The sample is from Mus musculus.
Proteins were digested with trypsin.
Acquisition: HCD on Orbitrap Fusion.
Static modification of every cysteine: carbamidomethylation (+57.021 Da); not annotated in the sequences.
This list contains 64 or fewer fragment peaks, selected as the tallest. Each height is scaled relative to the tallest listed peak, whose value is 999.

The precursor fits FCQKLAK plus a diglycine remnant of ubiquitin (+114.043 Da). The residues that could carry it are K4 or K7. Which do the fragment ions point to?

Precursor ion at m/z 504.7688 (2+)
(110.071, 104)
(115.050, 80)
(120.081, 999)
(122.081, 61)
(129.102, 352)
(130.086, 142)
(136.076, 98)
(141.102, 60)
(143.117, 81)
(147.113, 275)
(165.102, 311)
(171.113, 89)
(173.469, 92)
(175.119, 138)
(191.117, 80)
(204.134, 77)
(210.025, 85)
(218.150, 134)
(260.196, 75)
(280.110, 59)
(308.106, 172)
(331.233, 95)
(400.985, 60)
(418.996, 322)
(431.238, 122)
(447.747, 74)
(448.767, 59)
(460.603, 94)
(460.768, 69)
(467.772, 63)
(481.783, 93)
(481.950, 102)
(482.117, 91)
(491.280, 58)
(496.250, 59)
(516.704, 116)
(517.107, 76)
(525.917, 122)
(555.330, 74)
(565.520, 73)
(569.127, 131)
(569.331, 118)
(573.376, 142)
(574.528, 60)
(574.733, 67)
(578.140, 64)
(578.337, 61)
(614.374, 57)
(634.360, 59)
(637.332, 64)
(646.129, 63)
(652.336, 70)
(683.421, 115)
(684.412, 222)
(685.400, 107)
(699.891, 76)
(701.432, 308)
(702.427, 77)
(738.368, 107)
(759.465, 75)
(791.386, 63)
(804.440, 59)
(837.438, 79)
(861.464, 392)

A fit to y1 at 147.113, y2 at 218.150 and y3 at 331.233 is obtained with K4 and not with K7. The site of modification is K4; the peptide is FCQK[+114.0429]LAK.

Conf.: almost certain, 99%
Peak labels: 147.113 y1, 218.150 y2, 331.233 y3, 573.376 y4, 701.432 y5, 861.464 y6, 431.238 y6(2+), 308.106 b2, 791.386 b5, 129.102 y1-18, 130.086 y1-17, 684.412 y5-17, 280.110 a2, 496.250 parent-17(2+), 120.081 immonium F